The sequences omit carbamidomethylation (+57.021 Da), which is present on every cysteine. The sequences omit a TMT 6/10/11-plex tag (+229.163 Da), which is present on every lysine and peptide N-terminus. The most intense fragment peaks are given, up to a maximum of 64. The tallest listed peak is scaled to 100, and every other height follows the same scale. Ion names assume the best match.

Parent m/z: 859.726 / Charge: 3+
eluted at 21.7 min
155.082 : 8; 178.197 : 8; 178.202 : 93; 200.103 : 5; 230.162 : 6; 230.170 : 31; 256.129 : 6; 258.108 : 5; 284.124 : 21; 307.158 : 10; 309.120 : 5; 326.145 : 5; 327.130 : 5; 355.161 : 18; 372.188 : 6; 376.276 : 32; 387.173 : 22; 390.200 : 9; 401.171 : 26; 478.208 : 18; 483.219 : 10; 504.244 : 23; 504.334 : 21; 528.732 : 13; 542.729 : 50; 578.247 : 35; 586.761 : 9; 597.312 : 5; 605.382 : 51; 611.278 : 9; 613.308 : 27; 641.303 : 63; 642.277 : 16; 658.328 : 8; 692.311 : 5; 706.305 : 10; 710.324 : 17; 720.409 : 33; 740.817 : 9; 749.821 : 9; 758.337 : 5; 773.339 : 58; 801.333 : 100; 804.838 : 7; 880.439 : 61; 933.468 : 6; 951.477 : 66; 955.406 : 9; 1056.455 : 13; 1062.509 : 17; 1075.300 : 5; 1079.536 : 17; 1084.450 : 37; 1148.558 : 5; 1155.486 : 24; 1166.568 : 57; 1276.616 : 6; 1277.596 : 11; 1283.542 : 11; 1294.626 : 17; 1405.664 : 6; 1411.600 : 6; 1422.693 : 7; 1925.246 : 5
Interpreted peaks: y(1) (376.276), y(2) (504.334), y(3) (605.382), y(4) (720.409), y(5) (880.439), y(6) (951.477), y(7) (1079.536), y(8) (1166.568), y(9) (1294.626), y(10) (1422.693), b(1) (390.200), b(3) (504.244), b(4) (641.303), b(5) (801.333), b(5)++ (401.171), b(7) (955.406), b(7)++ (478.208), b(8) (1084.450), b(8)++ (542.729), b(9) (1155.486), b(9)++ (578.247), b(10) (1283.542), b(10)++ (642.277), b(11) (1411.600), b(11)++ (706.305), b(12)++ (749.821), y(6)-H2O (933.468), y(7)-NH3 (1062.509), y(8)-H2O (1148.558), y(9)-H2O (1276.616), y(9)-NH3 (1277.596), y(10)-NH3 (1405.664), b(12)-H2O++ (740.817), b(13)-H2O++ (804.838), a(4) (613.308), a(5) (773.339), a(8) (1056.455), int. PG (155.082), int. AQ (200.103), int. GEA (258.108), int. PGE (284.124), int. PGEA (355.161), int. PGEAQ (483.219), int. PGEAQQ (611.278), intact tag (230.170)
First choice: CGGHCPGEAQQSQACDTQK
Conf.: 99%
Monoisotopic mass: 2576.1572 Da | Matched intensity: 82% | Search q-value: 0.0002 | Protein match: Properdin (Cfp, P11680) | Order not shown by the fragments: P6-G7

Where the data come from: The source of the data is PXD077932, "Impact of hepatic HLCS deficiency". Material from Mus musculus was analysed. Conditions of this sample: run type: fraction series; material: liver; genotype: Hlcs floxed; time: 24 h fasted; tmt mix: eGFP-injected control and iCre-injected Hlcs liver knockout; fraction: 12. The proteins had been digested by trypsin. Instrument: Orbitrap Fusion Lumos; fragmentation: HCD.